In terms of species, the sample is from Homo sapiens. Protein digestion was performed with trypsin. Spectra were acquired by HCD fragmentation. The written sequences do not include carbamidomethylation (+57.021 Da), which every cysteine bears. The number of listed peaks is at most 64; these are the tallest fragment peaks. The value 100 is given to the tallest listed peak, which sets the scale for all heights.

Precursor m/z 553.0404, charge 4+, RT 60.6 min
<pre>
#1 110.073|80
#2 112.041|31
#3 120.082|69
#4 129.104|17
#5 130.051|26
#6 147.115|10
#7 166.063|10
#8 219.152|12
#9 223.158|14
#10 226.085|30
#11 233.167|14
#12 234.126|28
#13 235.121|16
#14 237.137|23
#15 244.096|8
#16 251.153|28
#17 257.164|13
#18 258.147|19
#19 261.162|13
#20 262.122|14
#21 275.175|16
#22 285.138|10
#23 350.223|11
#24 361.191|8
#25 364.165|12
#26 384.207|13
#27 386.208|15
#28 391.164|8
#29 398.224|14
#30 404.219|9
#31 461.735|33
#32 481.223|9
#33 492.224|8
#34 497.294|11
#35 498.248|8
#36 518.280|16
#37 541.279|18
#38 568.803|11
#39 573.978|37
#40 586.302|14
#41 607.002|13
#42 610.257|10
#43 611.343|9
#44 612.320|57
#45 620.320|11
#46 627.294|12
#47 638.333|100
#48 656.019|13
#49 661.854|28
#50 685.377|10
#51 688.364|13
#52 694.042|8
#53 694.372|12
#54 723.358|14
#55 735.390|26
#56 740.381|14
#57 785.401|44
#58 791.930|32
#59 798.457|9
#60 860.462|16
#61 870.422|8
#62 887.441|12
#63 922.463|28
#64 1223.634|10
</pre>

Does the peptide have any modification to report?
Yes, report acetylation on the N-terminus.

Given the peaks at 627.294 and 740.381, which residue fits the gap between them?
The gap is 113.087, which matches leucine or isoleucine (L/I), residue mass 113.084.

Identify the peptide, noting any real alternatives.
(ac)-SNFVHLFVSTLHFPHEQK
How sure: very strong, 99%

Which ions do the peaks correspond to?
mz,ion
147.12,y1
275.18,y2
404.22,y3
541.28,y4
638.33,y5
785.40,y6
922.46,y7
461.74,y7++
518.28,y8++
568.80,y9++
1223.63,y10
612.32,y10++
661.85,y11++
735.39,y12++
791.93,y13++
860.46,y14++
573.98,y14+++
607.00,y15+++
656.02,y16+++
694.04,y17+++
130.05,b1
244.10,b2
391.16,b3
627.29,b5
740.38,b6
129.10,y1-H2O
257.16,y2-H2O
258.15,y2-NH3
386.21,y3-H2O
620.32,y5-H2O
226.09,b2-H2O
723.36,b6-NH3
870.42,b7-NH3
223.16,int. HL-CO
233.17,int. LF-CO
234.13,int. NF-CO
235.12,int. PH
237.14,int. VH
251.15,int. HL
261.16,int. LF
262.12,int. NF
285.14,int. HF
350.22,int. VHL
361.19,int. NFV
364.17,int. PHE
384.21,int. FVH
398.22,int. HLF
492.22,int. PHEQ
497.29,int. FVHL
110.07,Imm-H
120.08,Imm-F
694.37,y17+++ M+1

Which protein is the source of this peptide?
Torsin-1B (TOR1B, O14657), residues 133 to 150.

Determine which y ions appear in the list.
y1, y2, y3, y4, y5, y6, y7, y8, y9, y10, y11, y12, y13, y14, y15, y16 and y17.

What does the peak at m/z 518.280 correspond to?
The signal at m/z 518.280 corresponds to y8++, namely the last 8 residues (LHFPHEQK), charge 2+.